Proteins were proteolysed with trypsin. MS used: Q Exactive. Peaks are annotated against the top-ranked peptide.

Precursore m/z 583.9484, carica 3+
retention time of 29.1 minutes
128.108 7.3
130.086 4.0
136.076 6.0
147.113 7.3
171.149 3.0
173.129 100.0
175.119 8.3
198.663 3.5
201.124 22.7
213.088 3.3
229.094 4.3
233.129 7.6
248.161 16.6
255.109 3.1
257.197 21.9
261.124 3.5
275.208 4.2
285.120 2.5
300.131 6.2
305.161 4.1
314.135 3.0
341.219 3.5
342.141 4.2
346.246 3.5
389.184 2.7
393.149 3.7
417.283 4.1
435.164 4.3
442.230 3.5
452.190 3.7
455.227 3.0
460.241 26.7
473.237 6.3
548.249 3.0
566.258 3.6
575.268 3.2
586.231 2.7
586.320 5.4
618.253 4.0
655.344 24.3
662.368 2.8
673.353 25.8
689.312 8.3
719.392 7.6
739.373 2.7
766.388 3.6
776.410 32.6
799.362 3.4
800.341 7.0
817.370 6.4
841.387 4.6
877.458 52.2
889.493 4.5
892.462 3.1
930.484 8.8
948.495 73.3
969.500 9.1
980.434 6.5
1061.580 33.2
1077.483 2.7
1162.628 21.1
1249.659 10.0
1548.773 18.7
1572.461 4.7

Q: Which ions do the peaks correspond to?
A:
147.113  y1
248.161  y2
460.241  y4
575.268  y5
689.312  y6
817.370  y7
980.434  y8
1077.483  y9
473.237  b5
586.320  b6
673.353  b7
130.086  y1-17
442.230  y4-18
799.362  y7-18
800.341  y7-17
455.227  b5-18
655.344  b7-18
314.135  internal PDT
389.184  internal PYQ
618.253  internal PYQND
136.076  Y immonium

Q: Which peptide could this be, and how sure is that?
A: KGATDLSPYQNDPDTK (confident)

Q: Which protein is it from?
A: HmuY protein (FUT82_15525, A0AAE6M7Y0, Treponema phagedenis), residues 148 to 163.

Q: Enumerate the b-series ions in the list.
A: b5, b6 and b7.